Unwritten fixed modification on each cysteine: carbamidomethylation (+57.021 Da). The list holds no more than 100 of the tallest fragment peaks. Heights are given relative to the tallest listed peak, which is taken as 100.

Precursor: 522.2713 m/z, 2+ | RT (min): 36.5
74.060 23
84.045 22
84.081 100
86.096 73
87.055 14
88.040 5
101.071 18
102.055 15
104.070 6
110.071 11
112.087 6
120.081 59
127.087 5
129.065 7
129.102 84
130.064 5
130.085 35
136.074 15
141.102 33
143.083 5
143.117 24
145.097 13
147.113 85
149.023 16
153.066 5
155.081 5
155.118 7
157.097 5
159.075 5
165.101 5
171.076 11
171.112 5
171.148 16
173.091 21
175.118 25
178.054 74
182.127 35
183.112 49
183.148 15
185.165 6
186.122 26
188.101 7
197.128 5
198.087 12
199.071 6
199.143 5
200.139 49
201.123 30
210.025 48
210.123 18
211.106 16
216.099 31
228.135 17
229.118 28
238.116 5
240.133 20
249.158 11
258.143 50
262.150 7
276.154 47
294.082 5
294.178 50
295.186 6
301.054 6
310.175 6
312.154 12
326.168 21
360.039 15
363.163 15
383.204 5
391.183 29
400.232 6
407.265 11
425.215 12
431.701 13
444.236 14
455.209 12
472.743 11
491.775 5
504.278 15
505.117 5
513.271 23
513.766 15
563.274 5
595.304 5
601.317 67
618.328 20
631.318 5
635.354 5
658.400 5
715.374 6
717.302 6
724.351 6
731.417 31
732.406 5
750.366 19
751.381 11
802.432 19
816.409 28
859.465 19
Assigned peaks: Imm-T at 74.06, Imm-E-H2O at 84.05, Imm-K-NH3 at 84.08, Imm-L/I at 86.10, Imm-N at 87.06, Imm-D at 88.04, a1+ at 101.07, Imm-E at 102.06, y1-H2O+ at 129.10, y1-NH3+ at 130.09, y1+ at 147.11, a2+ at 200.14, b2-H2O+ at 210.12, b2-NH3+ at 211.11, b2+ at 228.14, y2-H2O+ at 258.14, y2+ at 276.15, b3-NH3+ at 312.15, internal PID at 326.17, y3+ at 391.18, b4-H2O+ at 425.22, precursor-H2O++ at 513.27, precursor-NH3++ at 513.77, y5+ at 601.32, b6-H2O+ at 635.35, y6+ at 715.37, b7-H2O+ at 750.37, y7+ at 816.41
Possible identities:
1. QVTNPIDEK, 0.99
Modifications: none
Chemical formula: C44H74N12O17
Monoisotopic mass: 1042.5295 Da
Mass error: -1.4 ppm
Backbone bonds with an ion: 6 of 8
Protein: DNA-directed RNA polymerase I subunit RPA43 (RPA43, P46669)
Location: 23-31
Taxon: Saccharomyces cerevisiae
Neutral mass: 1042.528 Da

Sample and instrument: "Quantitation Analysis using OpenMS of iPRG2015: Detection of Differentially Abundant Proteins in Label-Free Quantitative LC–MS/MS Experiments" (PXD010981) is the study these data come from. The sample was taken from Saccharomyces cerevisiae. Conditions of this sample: strain: S288c (ATCC 204508); material: tryptic digest of whole cells with spiked-in protein digests; spike-in mixture: sample 1. Proteins were subjected to digestion with trypsin. Setup: Q Exactive, HCD.